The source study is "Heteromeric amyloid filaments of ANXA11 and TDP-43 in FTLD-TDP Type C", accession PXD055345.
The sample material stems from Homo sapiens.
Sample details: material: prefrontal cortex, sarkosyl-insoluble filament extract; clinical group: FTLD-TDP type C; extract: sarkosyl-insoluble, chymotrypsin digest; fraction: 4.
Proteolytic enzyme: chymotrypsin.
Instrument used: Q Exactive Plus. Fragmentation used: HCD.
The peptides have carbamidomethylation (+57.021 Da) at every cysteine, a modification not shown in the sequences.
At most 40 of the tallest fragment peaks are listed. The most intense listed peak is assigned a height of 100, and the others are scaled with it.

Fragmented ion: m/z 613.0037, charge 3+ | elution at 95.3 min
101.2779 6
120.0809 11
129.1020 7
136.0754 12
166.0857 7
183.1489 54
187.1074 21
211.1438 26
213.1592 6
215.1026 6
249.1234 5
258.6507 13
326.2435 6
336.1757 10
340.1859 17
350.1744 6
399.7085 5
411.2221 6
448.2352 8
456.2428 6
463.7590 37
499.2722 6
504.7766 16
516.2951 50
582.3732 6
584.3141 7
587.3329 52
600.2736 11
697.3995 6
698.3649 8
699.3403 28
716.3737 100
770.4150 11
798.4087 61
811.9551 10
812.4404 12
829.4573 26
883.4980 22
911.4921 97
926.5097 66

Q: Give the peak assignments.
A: 516.2951 (y4), 258.6507 (y4^2), 587.3329 (y5 +A), 716.3737 (y6 +E), 829.4573 (y7 +I), 926.5097 (y8 +P), 463.7590 (y8^2), 811.9551 (y14^2), 215.1026 (b2 +DV), 600.2736 (b5 +DNR), 699.3403 (b6 +V), 350.1744 (b6^2), 798.4087 (b7 +V), 399.7085 (b7^2), 911.4921 (b8 +L), 504.7766 (b9^2 +P), 499.2722 (y4-NH3), 698.3649 (y6-H2O), 187.1074 (a2), 770.4150 (a7), 883.4980 (a8), 183.1489 (internal LP-CO), 211.1438 (internal LP), 213.1592 (internal VL), 340.1859 (internal PIE), 411.2221 (internal PIEA)

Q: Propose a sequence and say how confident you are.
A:
* DVDNRVVLPIEAPIRM | near certain, 99%

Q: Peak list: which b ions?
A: b2, b5, b6, b7, b8 and b9.

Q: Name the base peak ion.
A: At m/z 716.3737 the ion is y6, which denotes the last 6 residues (EAPIRM), charge 1+.

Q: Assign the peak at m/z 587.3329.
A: The ion y5 accounts for m/z 587.3329: the last 5 residues (APIRM), charge 1+.

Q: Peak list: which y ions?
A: y4, y5, y6, y7, y8 and y14.